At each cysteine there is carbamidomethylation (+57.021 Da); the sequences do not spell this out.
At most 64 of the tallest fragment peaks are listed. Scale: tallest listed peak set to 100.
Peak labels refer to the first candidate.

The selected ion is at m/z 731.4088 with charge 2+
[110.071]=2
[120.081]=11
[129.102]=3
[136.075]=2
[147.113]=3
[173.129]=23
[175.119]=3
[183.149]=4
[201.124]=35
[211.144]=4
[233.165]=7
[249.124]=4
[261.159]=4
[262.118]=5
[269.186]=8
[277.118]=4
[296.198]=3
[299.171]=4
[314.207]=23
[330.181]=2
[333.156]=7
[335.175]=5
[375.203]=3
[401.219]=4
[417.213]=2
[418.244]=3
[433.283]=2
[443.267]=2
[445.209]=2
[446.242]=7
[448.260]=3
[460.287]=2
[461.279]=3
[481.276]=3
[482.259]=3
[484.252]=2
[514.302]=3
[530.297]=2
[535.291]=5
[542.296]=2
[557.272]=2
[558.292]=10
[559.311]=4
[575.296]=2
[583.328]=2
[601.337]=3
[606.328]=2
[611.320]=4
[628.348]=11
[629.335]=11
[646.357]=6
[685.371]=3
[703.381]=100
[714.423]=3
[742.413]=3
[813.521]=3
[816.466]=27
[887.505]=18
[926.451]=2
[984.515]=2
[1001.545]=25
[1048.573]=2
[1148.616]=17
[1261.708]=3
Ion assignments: 147.113 y1 +K | 335.175 y3 +GM | 448.260 y4 +L | 535.291 y5 +S | 606.328 y6 +A | 703.381 y7 +P | 816.466 y8 +I | 887.505 y9 +A | 1001.545 y10 +N | 1148.616 y11 +F | 1261.708 y12 +L | 201.124 b2 +SL | 314.207 b3 +L | 461.279 b4 +F | 646.357 b6 +NA | 129.102 y1-H2O | 685.371 y7-H2O | 984.515 y10-NH3 | 296.198 b3-H2O | 443.267 b4-H2O | 558.292 b5-NH3 | 628.348 b6-H2O | 629.335 b6-NH3 | 742.413 b7-NH3 | 173.129 a2 | 433.283 a4 | 183.149 internal IP-CO | 211.144 internal IP | 233.165 internal LF-CO | 261.159 internal LF | 262.118 internal FN | 299.171 internal NAI | 333.156 internal FNA | 375.203 internal LFN | 446.242 internal LFNA | 557.272 internal PASLGM | 120.081 immonium F
Call: SLLFNAIPASLGMK
Conf.: almost certain, 99%
Molecular formula: C67H112N16O18S; Calculated monoisotopic mass: 1460.8061 Da; Precursor mass error: -2.1 ppm; Cleavages seen: 11 of 13; Protein: Hydroperoxide isomerase ALOXE3 (ALOXE3, Q9BYJ1); Organism: Homo sapiens; Neutral mass: 1460.803 Da; Residues the ladder does not order: S1-L2, G12-M13

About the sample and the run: The biological material was derived from Homo sapiens. How were the ions fragmented? By HCD.